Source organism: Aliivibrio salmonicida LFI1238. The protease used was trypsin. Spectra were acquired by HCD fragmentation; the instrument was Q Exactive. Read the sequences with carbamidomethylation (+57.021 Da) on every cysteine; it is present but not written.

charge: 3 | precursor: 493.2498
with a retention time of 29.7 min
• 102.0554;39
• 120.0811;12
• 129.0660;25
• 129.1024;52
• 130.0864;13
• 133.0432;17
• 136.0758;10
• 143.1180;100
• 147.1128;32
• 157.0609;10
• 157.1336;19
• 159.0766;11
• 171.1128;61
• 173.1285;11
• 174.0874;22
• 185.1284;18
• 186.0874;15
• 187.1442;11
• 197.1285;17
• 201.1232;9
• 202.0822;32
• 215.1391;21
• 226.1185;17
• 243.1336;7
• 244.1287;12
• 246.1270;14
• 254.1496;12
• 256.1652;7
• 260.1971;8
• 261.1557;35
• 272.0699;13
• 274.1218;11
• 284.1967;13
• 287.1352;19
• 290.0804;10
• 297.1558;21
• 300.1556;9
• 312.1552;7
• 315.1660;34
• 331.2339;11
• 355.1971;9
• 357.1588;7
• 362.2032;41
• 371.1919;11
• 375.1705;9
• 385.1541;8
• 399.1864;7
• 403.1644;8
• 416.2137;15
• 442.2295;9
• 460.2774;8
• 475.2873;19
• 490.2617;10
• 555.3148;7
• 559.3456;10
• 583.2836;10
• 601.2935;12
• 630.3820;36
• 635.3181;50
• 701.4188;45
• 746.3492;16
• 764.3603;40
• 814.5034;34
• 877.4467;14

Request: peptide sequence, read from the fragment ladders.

A precursor at m/z 493.2498 with charge 3+ means a neutral mass of 1476.728 Da.

y series, C-terminal residue first, counted from water plus a proton (19.018):
y1 147.1128: +128.0950 = K
y2 261.1557: +114.0429 = N
y3 362.2032: +101.0475 = T
y4 475.2873: +113.0841 = L/I
y5 635.3181: +160.0308 = C(+57.02)
y6 764.3603: +129.0422 = E
y7 877.4467: +113.0864 = L/I
From: last y ion; to: whole peptide (MH+); difference: 600.29 = unidentified residues

b ions read from the N-terminal end; the starting point is a proton (1.007):
b2 202.0822: +201.0749 = a gap, perhaps N + S
b3 315.1660: +113.0838 = L/I
b4 416.2137: +101.0477 = T
b6 601.2935: +185.0798 = a gap, perhaps A + N, or G + Q

Combined: [gap 201.0749]LT[gap 185.0798]LECLTNK. These steps give only the mass of each gap. L is written for L/I.

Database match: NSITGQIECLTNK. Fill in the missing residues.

The gap of 201.0749 is NS, calculated 201.075.
The gap of 185.0798 is GQ, calculated 185.080.
Calculated mass 1476.724 Da; observed 1476.728 Da.

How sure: 0.99
Matched peaks:
immonium E	102.0554
y1-H2O	129.1024
y1-NH3	130.0864
immonium C(cam)	133.0432
y1	147.1128
a2	174.0874
b2	202.0822
y2-NH3	244.1287
y2	261.1557
internal TGQ	287.1352
b3-H2O	297.1558
b3	315.1660
internal CLT-H2O	357.1588
y3	362.2032
internal QIE	371.1919
internal CLT	375.1705
internal IEC-H2O	385.1541
b4-NH3	399.1864
internal IEC	403.1644
b4	416.2137
y4	475.2873
b6-H2O	583.2836
b6	601.2935
y5	635.3181
y6-H2O	746.3492
y6	764.3603
y7	877.4467
Probable second peptide in the scan: AVIAAVEALK [z=2] - b2 171.1128, y2 260.1971, b3 284.1967, y3 331.2339, y4 460.2774, y5 559.3456, y6 630.3820, y7 701.4188, y8 814.5034